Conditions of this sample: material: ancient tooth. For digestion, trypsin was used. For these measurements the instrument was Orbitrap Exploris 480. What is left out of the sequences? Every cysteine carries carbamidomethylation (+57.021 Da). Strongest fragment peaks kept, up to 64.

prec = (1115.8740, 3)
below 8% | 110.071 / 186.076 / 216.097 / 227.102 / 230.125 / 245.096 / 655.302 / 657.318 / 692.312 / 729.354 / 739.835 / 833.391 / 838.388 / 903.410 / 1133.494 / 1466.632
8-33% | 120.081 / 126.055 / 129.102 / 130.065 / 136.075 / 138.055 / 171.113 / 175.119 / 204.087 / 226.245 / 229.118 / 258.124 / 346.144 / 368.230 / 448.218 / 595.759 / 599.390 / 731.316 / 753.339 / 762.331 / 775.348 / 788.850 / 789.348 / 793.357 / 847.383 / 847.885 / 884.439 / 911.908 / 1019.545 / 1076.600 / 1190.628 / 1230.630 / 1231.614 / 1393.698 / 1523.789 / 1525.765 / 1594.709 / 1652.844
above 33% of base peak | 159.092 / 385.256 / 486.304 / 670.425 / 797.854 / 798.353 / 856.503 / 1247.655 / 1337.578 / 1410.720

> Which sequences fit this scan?
KGFDPM[Oxidation]TPENGFWAVELYGNGYWALTPLR, near certain

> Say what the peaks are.
y1 at 175.119, y3 at 385.256, y4 at 486.304, y5 at 599.390, y6 at 670.425, y7 at 856.503, y9 at 1076.600, y10 at 1190.628, y11 at 1247.655, y12 at 1410.720, y13 at 1523.789, y14 at 1652.844, b4 at 448.218, b6 at 692.312, b7 at 793.357, b10 at 1133.494, b11²⁺ at 595.759, b12 at 1337.578, b13²⁺ at 762.331, b14 at 1594.709, b14²⁺ at 797.854, b15²⁺ at 847.383, b16²⁺ at 911.908, y3-NH3 at 368.230, y11-NH3 at 1230.630, y12-NH3 at 1393.698, b4-NH3²⁺ at 216.097, b7-CH4SO at 729.354, b7-H2O at 775.348, b13-H2O²⁺ at 753.339, b14-H2O²⁺ at 788.850, b14-NH3²⁺ at 789.348, b15-H2O²⁺ at 838.388, b16-NH3²⁺ at 903.410, int(AV) at 171.113, int(PE) at 227.102, int(VE) at 229.118, int(PM[Oxidation]) at 245.096, int(WA) at 258.124, int(PM[Oxidation]T) at 346.144, int(PENGFW) at 731.316, imm F at 120.081, imm Y at 136.075, imm W at 159.092, b14²⁺ 13C at 798.353, b15²⁺ 13C at 847.885

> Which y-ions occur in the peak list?
y1, y3, y4, y5, y6, y7, y9, y10, y11, y12, y13 and y14.

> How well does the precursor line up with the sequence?
Against the calculated m/z of 1115.8728, the error is +1.1 ppm.

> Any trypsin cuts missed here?
1, located after K1.